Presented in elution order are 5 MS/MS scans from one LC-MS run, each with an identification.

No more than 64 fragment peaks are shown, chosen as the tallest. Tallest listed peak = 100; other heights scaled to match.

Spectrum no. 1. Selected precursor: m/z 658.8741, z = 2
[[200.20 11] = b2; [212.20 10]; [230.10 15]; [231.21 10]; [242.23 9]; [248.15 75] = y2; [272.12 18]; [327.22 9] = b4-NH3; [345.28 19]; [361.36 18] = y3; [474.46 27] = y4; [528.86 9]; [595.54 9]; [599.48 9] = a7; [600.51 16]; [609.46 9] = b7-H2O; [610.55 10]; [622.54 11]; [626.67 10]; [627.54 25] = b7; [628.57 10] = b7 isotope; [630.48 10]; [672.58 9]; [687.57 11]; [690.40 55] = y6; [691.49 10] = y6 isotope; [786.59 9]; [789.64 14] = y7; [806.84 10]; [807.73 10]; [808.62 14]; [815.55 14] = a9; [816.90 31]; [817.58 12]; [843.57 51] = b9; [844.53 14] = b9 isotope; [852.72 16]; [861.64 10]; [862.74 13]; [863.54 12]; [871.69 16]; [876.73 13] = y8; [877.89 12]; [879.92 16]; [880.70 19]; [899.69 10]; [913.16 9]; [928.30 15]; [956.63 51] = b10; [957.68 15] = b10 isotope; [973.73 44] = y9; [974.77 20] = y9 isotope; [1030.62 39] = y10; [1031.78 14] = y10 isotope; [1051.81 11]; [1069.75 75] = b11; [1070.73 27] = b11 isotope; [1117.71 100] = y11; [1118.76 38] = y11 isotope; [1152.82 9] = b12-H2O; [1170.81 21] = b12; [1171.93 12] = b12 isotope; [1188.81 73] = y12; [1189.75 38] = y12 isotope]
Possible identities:
1) KASGPSVSELITK	0.99
PTMs: none
Theoretical neutral mass: 1315.7347 Da
Neutral mass: 1315.734 Da
Residues the ladder does not order: S8-E9

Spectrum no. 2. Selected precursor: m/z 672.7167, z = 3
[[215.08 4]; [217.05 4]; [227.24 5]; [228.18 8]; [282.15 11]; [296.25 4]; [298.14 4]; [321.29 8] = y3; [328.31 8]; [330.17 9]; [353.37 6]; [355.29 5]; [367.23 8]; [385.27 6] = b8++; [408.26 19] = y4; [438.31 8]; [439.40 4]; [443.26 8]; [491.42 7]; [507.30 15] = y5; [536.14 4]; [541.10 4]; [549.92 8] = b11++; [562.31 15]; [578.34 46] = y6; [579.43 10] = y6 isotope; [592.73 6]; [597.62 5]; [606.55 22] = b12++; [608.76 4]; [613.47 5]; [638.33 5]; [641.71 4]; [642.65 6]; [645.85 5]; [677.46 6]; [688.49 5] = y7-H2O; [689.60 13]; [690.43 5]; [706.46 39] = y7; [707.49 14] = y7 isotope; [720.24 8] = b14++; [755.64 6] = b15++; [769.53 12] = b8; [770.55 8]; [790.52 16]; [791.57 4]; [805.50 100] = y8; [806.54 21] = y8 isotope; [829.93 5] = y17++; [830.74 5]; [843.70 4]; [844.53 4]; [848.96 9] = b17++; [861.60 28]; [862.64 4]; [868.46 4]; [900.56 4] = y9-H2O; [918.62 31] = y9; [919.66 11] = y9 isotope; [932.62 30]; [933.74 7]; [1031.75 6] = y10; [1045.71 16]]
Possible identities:
1) KKTAGPSVSELIVQAVSSSK	0.99
PTMs: none
Theoretical neutral mass: 2015.1263 Da
Neutral mass: 2015.128 Da
Residues the ladder does not order: K1-T3, A4-V8, S9-E10, S18-K20

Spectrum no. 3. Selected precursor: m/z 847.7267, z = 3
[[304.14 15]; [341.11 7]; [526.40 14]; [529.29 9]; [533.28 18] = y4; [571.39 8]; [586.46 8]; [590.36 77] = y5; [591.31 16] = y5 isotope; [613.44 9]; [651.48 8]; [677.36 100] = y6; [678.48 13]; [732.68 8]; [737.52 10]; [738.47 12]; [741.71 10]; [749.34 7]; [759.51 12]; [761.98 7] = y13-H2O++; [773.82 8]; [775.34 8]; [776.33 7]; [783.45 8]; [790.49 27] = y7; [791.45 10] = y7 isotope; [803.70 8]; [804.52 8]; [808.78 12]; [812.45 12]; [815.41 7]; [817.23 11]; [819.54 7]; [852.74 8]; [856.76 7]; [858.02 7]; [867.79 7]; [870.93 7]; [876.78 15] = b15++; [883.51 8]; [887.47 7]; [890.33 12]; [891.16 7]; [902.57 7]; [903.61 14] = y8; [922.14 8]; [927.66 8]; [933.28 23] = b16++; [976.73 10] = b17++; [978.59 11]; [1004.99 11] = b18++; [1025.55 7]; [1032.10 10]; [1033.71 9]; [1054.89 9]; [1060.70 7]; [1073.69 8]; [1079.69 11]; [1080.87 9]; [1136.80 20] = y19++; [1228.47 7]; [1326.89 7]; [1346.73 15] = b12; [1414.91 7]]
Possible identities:
1) LGVPGYYHNQGC[+57.0215]YELISGPM[+15.9949]NR	0.90
PTMs: carbamidomethylation on C12 and oxidation on M20
Theoretical neutral mass: 2540.1577 Da
Neutral mass: 2540.158 Da
Residues the ladder does not order: L1-V3, P4-C12, Y13-E14, P19-R22

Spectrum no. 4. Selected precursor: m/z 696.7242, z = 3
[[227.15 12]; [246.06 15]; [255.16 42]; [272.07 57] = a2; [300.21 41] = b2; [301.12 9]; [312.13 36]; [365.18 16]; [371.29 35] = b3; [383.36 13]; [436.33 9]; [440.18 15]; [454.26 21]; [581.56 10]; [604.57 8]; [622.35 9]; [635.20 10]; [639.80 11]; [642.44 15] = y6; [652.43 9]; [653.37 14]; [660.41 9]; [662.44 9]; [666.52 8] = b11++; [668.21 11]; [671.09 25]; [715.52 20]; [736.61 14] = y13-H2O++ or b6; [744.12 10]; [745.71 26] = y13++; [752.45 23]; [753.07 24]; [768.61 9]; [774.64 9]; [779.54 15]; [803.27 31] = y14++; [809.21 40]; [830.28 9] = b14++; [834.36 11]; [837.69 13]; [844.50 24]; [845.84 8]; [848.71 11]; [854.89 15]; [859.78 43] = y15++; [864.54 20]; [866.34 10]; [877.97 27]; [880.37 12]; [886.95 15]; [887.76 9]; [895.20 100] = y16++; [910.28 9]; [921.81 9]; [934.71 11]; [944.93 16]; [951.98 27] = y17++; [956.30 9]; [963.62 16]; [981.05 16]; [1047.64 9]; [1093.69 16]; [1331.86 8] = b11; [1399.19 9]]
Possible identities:
1) WLAIDHENVRPDIVLLGK	0.98
PTMs: none
Theoretical neutral mass: 2087.1528 Da
Neutral mass: 2087.151 Da
Residues the ladder does not order: H6-P11, I13-V14, L15-K18

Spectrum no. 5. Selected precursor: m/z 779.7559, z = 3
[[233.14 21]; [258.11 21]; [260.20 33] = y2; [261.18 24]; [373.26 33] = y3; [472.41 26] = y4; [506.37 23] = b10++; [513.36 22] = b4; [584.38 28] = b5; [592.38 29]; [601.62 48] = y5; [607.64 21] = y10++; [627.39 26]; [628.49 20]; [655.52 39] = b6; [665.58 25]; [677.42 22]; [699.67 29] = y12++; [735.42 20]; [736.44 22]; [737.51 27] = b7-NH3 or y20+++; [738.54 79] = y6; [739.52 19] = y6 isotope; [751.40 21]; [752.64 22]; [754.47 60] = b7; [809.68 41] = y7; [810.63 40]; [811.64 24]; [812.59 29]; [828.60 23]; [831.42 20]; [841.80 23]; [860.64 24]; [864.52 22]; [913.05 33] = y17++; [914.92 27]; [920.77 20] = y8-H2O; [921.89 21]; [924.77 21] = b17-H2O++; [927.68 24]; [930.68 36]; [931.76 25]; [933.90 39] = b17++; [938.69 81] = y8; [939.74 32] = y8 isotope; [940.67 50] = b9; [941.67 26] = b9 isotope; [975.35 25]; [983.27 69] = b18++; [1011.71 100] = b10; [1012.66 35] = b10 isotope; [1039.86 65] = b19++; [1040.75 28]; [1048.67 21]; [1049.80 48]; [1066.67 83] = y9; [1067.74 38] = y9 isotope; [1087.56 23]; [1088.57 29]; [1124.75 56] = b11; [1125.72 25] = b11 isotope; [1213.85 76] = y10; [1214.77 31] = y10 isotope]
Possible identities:
1) QRVEAAVGEALFQEAHEVILK	0.99
PTMs: none
Theoretical neutral mass: 2336.2488 Da
Neutral mass: 2336.246 Da
Residues the ladder does not order: Q1-E4, G8-E9, L20-K21

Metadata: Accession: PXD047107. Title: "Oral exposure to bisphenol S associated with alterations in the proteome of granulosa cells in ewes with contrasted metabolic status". Material from Ovis aries was analysed. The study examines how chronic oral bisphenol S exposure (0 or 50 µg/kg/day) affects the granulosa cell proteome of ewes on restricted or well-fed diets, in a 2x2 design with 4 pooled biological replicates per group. Recorded for this sample: strain: Ile-de-France; material: granulosa cells from preovulatory follicles; fraction: gel band 3. Digest: trypsin. Instrument for these spectra: LTQ Orbitrap Velos. The fragment scans are low resolution (about ±0.5 m/z).